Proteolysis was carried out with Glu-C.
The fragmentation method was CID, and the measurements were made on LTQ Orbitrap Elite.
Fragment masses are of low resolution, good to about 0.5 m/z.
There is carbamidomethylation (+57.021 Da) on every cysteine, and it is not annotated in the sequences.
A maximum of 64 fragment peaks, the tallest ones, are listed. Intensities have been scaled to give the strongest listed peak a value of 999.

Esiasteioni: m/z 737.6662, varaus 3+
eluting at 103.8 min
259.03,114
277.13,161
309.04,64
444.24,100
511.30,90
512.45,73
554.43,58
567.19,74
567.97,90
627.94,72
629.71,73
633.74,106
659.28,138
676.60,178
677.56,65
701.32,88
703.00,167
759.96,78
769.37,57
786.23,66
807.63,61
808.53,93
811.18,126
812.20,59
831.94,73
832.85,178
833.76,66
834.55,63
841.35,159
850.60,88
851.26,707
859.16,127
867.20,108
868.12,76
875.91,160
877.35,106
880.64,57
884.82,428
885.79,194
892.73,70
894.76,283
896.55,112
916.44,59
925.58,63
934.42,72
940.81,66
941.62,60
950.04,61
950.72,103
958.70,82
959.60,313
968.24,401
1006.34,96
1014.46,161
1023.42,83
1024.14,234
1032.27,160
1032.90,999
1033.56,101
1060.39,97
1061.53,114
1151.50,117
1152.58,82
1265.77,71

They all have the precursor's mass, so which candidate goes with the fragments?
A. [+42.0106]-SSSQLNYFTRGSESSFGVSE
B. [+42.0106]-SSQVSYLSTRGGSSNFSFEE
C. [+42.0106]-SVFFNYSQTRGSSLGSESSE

It's B: [+42.0106]-SSQVSYLSTRGGSSNFSFEE.

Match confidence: 99%
Marked peaks: 259.03 y2-H2O | 277.13 y2 | 444.24 b4 | 511.30 y4 | 633.74 b12++ | 659.28 y12++ | 703.00 y13++ | 831.94 y15-H2O++ | 841.35 y7-H2O or y15++ | 851.26 b16++ | 859.16 y7 | 877.35 b8-NH3 | 884.82 y16++ | 894.76 b17++ | 968.24 b18++ | 1023.42 b19-H2O++ | 1032.90 b19++ | 1060.39 y10 | 1151.50 b10 | 1152.58 b10 iso1 | 1265.77 b12